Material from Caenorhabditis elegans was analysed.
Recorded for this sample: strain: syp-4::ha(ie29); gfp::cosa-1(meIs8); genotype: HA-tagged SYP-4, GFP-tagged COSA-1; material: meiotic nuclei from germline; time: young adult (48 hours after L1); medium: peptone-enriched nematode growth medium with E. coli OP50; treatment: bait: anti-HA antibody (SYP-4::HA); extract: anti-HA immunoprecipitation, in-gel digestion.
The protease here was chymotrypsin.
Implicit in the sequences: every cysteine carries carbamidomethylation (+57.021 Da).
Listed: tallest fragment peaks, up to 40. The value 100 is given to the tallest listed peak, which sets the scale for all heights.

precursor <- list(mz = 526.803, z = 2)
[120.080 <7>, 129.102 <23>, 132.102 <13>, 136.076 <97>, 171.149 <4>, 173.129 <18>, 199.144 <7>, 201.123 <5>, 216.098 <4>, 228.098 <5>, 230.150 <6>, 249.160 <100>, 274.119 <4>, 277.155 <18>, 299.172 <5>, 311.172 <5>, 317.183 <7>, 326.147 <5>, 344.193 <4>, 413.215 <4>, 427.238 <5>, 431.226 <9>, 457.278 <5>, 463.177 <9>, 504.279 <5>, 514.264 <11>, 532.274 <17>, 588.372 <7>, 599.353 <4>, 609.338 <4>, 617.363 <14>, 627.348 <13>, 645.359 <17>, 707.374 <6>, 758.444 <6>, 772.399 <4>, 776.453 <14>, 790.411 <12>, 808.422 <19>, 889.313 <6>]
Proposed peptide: YLSTKNTIL
Chance of being right: 99%
Modifications: none | Calculated mass: 1051.5914 Da | Matched intensity: 67% | Bond coverage: 5 of 8 | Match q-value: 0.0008 | Measured neutral mass: 1051.591 Da
Marked peaks: y1 132.102, Imm-Y 136.076, LS-28 internal 173.129, LS internal 201.123, NT internal 216.098, TK internal 230.150, a2 249.160, b2 277.155, STK-18 internal 299.172, STK internal 317.183, TKN internal 344.193, STKN internal 431.226, KNTI internal 457.278, y5 588.372, b6 707.374, y7-18 758.444, y7 776.453, b7-18 790.411, b7 808.422